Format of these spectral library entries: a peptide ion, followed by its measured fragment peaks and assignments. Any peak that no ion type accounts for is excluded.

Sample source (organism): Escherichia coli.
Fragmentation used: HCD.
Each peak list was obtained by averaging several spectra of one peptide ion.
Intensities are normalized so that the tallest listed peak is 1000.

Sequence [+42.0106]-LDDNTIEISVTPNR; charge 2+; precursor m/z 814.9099
- mz[102.055] = 86 imm. E
- mz[128.107] = 255 a1
- mz[175.119] = 281 y1
- mz[386.156] = 167 b3
- mz[386.215] = 447 y3
- mz[487.262] = 583 y4
- mz[500.198] = 131 b4
- mz[583.233] = 521 b5-H2O
- mz[586.332] = 150 y5
- mz[601.245] = 479 b5
- mz[673.362] = 821 y6
- mz[696.321] = 220 b6-H2O
- mz[697.315] = 144 b6-H2O+i
- mz[786.447] = 518 y7
- mz[843.365] = 103 b7
- mz[915.488] = 1000 y8
- mz[1028.576] = 507 y9
P(correct): 99%

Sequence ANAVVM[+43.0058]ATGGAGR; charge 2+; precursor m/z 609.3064
- mz[143.118] = 73 internal AV-CO
- mz[169.061] = 156 b2-NH3
- mz[171.113] = 119 internal AV
- mz[175.120] = 236 y1
- mz[257.125] = 793 b3
- mz[328.199] = 173 a4
- mz[338.183] = 89 b4-H2O
- mz[339.167] = 84 b4-NH3
- mz[356.194] = 304 b4
- mz[417.222] = 145 y5
- mz[431.718] = 84 y9^2
- mz[518.272] = 240 y6
- mz[589.308] = 443 y7
- mz[600.782] = 160 parent-NH3^2
- mz[763.350] = 750 y8
- mz[862.419] = 1000 y9
- mz[961.489] = 279 y10
- mz[1032.535] = 94 y11
P(correct): 99%